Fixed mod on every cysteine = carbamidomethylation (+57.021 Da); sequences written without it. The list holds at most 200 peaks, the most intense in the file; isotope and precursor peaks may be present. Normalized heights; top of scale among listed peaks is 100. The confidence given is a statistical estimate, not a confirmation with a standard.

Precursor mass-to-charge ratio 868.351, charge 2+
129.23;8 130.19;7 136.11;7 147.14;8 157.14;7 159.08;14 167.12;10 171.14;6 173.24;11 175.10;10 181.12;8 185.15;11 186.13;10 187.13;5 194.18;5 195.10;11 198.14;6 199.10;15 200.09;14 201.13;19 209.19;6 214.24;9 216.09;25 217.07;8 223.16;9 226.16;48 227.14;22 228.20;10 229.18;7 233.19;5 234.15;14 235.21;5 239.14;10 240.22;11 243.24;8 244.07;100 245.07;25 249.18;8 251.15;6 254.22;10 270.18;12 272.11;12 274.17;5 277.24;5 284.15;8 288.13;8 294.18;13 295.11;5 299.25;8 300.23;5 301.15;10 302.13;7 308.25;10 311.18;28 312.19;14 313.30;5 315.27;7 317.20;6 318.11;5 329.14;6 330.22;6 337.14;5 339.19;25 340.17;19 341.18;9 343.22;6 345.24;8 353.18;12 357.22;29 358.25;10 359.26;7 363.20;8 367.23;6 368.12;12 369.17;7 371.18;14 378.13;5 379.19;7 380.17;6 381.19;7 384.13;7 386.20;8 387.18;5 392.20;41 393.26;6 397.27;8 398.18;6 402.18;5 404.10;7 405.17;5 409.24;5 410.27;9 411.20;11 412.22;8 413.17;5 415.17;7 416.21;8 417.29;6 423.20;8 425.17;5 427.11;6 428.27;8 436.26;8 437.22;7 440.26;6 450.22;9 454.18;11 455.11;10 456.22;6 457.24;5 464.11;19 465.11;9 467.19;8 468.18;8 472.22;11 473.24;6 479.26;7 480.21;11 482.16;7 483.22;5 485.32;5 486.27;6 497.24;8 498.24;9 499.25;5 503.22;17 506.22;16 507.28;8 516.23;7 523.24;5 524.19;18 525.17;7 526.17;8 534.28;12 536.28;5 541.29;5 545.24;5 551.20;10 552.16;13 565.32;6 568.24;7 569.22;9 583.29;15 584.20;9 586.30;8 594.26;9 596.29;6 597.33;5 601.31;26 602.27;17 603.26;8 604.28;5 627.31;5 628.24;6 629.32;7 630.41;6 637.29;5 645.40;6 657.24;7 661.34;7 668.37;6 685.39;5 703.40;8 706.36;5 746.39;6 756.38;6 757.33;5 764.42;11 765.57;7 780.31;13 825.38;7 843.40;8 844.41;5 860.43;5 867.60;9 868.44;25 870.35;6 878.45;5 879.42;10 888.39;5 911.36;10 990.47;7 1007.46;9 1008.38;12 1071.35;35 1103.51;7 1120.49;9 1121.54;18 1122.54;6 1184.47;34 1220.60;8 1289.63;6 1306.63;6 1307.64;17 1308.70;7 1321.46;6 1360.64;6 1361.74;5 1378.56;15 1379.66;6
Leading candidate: EDLGHLCMWSDGCR (near certain)
Mods: only the fixed ones | Molecular formula: C70H106N22O24S3 | Theoretical neutral mass: 1734.6912 Da | Matched intensity: 15% | Cleavages seen: 10 of 13 | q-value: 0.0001 | Protein match: Plexin-D1 (PLXND1, Q9Y4D7) | Protein positions: 863-876 | Species: Homo sapiens | Observed mass: 1734.687 Da
Labelled peaks: 157.14 y1-18, 159.08 immonium W, 175.10 y1, 245.07 b2, 392.20 y3, 393.26 y3 13C, 397.27 b4-18, 415.17 b4, 524.19 a5, 534.28 b5-18, 552.16 b5, 594.26 y5, 637.29 a6, 780.31 y6, 825.38 b7, 911.36 y7, 1071.35 y8, 1184.47 y9, 1321.46 y10, 1378.56 y11, 1379.66 y11 13C

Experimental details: Sample origin: Homo sapiens. Sample details: run type: fraction series; strain: HCCLM3; material: cultured cells; health: hepatocellular carcinoma; medium: DMEM with 10% fetal bovine serum; extract: whole-cell lysate tryptic peptides, high-pH reversed-phase fractionated; fraction: 3. Digested with trypsin. Acquired on Q Exactive HF with HCD. MS2 resolution: low (0.5 m/z tolerance).